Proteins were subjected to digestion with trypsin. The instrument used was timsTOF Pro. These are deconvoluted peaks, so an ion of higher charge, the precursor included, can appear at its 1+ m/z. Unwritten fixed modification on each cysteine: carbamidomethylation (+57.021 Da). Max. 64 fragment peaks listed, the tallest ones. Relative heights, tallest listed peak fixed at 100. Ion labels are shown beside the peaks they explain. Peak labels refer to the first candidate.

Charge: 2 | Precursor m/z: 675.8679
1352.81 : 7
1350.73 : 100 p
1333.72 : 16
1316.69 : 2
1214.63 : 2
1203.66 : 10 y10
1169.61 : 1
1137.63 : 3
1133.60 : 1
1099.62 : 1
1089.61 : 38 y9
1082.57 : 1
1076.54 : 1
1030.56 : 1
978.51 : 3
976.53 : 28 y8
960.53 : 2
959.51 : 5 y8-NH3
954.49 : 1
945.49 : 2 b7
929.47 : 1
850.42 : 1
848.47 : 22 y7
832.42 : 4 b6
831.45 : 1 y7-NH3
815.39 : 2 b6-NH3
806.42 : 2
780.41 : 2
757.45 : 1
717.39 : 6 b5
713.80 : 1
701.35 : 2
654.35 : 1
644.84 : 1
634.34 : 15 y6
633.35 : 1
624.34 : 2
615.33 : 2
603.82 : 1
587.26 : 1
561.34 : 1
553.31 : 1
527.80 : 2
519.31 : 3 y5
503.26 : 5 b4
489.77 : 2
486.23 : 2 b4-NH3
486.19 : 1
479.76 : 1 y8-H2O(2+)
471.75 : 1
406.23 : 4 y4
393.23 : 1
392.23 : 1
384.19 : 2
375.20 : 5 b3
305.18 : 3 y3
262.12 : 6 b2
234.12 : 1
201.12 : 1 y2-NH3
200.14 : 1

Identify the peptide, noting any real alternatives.
FNLQK(+86.04)DITSAK
ID confidence: strong
Runners-up: -

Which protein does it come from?
Organic anion transporter 3 (Slc22a8, O88909), residues 299 to 309.

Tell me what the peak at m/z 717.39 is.
What appears at m/z 717.39 is b5, namely the first 5 residues (FNLQK), charge 1+.